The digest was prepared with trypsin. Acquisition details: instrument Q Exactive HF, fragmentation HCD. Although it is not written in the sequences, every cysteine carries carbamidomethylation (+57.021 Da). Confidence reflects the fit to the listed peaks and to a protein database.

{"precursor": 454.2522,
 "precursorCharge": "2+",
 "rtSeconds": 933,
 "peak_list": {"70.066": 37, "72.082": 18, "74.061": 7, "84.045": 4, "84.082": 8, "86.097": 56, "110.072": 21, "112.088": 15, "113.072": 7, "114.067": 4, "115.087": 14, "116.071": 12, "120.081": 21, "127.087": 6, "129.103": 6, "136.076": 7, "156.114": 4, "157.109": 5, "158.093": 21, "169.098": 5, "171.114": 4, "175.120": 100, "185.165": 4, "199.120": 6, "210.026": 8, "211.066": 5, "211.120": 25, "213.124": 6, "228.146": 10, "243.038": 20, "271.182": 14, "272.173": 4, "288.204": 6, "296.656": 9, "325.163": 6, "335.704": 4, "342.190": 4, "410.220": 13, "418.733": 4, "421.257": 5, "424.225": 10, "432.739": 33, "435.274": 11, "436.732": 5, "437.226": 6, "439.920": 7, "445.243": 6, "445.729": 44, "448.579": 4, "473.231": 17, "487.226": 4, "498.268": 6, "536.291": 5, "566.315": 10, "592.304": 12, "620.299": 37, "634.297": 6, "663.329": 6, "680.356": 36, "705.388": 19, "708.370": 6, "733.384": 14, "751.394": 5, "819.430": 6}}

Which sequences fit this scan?
ARNMFIR
Reliability: firm
Could also be: none

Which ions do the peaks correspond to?
175.12 (y1), 86.10 (Imm-L/I), 620.30 (b5), 680.36 (y5), 211.12 (b2-NH3), 120.08 (Imm-F), 158.09 (y1-NH3), 705.39 (a6), 473.23 (b4), 112.09 (Imm-R-NH3), 733.38 (b6), 410.22 (y6-NH3 2+), 592.30 (a5), 435.27 (y3), 566.32 (y4), 228.15 (b2), 288.20 (y2), 325.16 (b3-NH3), 819.43 (y6-NH3), 445.24 (prec-H2O 2+), 663.33 (y5-NH3), 157.11 (y1-H2O), 418.73 (y6 2+), 342.19 (b3)

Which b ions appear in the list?
b2, b3, b4, b5 and b6.